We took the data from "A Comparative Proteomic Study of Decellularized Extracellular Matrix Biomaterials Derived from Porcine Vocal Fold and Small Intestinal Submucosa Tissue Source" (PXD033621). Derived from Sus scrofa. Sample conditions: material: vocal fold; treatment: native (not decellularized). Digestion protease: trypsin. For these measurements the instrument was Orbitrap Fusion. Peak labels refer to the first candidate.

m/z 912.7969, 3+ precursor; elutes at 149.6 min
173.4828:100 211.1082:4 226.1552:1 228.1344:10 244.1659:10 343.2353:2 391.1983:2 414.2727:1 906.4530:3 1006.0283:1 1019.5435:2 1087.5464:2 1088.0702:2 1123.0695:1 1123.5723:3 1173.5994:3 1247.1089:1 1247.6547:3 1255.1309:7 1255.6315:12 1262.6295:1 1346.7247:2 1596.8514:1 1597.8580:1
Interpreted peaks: 244.1659 = y(2), 343.2353 = y(3), 414.2727 = y(4), 906.4530 = y(8), 1019.5435 = y(9), 1247.6547 = y(11), 1346.7247 = y(12), 1596.8514 = y(14), 1006.0283 = y(18)(2+), 1087.5464 = y(19)(2+), 1123.0695 = y(20)(2+), 1173.5994 = y(21)(2+), 1255.1309 = y(22)(2+), 228.1344 = b(2), 391.1983 = b(3), 1247.1089 = b(22)(2+), 226.1552 = y(2)-H2O, 211.1082 = b(2)-NH3, 1123.5723 = y(20)(2+) iso1, 1255.6315 = y(22)(2+) iso1, 1597.8580 = y(14) iso1
Peptide candidates:
- VQYTAYEEGVHLVEVLYDDVAVPK (high)
PTMs: none; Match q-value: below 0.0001; Stretches of unproven order: V1-Q2, E7-V10, H11-L12, E14-V15, Y17-V20, P23-K24